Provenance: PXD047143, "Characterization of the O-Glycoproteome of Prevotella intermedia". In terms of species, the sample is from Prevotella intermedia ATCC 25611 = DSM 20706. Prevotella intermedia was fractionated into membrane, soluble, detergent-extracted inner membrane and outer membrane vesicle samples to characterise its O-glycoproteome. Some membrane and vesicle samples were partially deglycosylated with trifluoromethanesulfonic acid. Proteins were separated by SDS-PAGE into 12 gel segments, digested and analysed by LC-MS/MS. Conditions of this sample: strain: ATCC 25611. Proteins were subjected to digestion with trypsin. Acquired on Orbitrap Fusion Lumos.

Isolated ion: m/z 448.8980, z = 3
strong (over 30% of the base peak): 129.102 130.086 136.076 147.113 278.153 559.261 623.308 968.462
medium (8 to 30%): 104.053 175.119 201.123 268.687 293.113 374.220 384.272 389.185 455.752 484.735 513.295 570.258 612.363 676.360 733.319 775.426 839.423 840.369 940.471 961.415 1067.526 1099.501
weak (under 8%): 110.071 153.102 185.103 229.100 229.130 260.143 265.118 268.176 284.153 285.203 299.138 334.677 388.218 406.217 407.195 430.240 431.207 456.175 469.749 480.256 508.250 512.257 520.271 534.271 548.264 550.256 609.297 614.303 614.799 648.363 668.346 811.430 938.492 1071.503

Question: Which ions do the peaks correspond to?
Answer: 147.113 = y1 +K; 278.153 = y2 +M; 407.195 = y3 +E; 570.258 = y4 +Y; 733.319 = y5 +Y; 961.415 = y7 +PM; 559.261 = y8++ +R; 623.308 = y9++ +K; 384.272 = b3 +VKR; 612.363 = b5 +PM; 775.426 = b6 +Y; 388.218 = b6++; 938.492 = b7 +Y; 469.749 = b7++; 1067.526 = b8 +E; 534.271 = b8++; 129.102 = y1-H2O; 130.086 = y1-NH3; 260.143 = y2-H2O; 389.185 = y3-H2O; 1099.501 = y8-H2O; 550.256 = y8-H2O++; 614.303 = y9-H2O++; 614.799 = y9-NH3++; 229.100 = internal PM; 265.118 = internal YE-CO; 285.203 = internal KR; 293.113 = internal YE; 456.175 = internal YYE; 513.295 = internal KRPM; 548.264 = internal RPMY; 104.053 = immonium M; 136.076 = immonium Y

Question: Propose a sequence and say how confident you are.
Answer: VKRPMYYEMK
Chance of being right: 99%